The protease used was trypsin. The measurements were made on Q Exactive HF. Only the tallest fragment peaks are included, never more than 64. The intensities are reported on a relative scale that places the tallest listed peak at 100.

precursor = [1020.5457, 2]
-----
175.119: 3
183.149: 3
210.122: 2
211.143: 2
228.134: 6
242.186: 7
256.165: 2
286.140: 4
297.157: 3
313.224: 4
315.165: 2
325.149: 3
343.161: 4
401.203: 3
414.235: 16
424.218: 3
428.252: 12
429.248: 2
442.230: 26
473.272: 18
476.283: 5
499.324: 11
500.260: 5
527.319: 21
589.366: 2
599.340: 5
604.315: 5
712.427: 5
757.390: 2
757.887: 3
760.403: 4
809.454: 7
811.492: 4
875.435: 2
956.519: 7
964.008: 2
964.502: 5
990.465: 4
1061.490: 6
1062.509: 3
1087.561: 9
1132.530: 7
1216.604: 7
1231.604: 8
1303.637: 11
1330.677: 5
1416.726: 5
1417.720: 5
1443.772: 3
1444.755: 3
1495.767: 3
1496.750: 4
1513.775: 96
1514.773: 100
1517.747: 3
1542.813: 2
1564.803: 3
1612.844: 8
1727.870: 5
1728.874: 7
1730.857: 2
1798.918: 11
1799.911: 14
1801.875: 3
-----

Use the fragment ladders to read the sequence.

The precursor m/z of 1020.5457 at charge 2+ translates to a neutral mass of 2039.077 Da.

Stepping through the y ions from the C-terminus, beginning from water plus a proton (19.018):
y1 175.119: +156.101 = R
y(n) 476.283: +301.164 = a gap that this step does not resolve
y(n) 589.366: +113.083 = L/I
y(n) 809.454: +220.088 = maybe G + Y; order not shown
y(n) 956.519: +147.065 = F
y(n) 1087.561: +131.042 = M
y(n) 1216.604: +129.043 = E
y(n) 1303.637: +87.033 = S
y(n) 1416.726: +113.089 = L/I
y(n) 1513.775: +97.049 = P
y(n) 1612.844: +99.069 = V
y(n) 1727.870: +115.026 = D
y(n) 1798.918: +71.048 = A
Mass difference, last y ion to MH+: 241.17 = maybe K + L/I; order not shown

The b ions, taken from the N-terminus, build up from a proton (1.007):
b2 242.186: +241.179 = maybe K + L/I; order not shown
b3 313.224: +71.038 = A
b4 428.252: +115.028 = D
b5 527.319: +99.067 = V
b(n) 1564.803: +1037.484 = a gap that this step does not resolve

Sequence with mass gaps: (241.179 Da)ADVPLSEMF(220.088 Da)L(301.164 Da)R. Any L could be I.

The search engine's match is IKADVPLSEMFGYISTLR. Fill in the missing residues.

241.179 Da is IK, whose residues add up to 241.179.
220.088 Da is GY, whose residues add up to 220.085.
301.164 Da is STL, whose residues add up to 301.164.
The whole peptide comes to 2039.076 Da, against 2039.077 measured.

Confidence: 0.99
Fragment matches: 175.119 y1; 476.283 y4; 589.366 y5; 809.454 y7; 956.519 y8; 1087.561 y9; 1216.604 y10; 1303.637 y11; 1416.726 y12; 1513.775 y13; 757.390 y13 2+; 1612.844 y14; 1727.870 y15; 1798.918 y16; 964.008 y17 2+; 242.186 b2; 313.224 b3; 428.252 b4; 527.319 b5; 1564.803 b14; 1495.767 y13-H2O; 1496.750 y13-NH3; 499.324 a5; 183.149 PL-CO internal; 211.143 PL internal; 286.140 ADV internal; 315.165 KAD internal; 414.235 KADV internal; 757.887 y13 2+ M+1; 964.502 y17 2+ M+1; 1417.720 y12 M+1; 1514.773 y13 M+1; 1728.874 y15 M+1; 1799.911 y16 M+1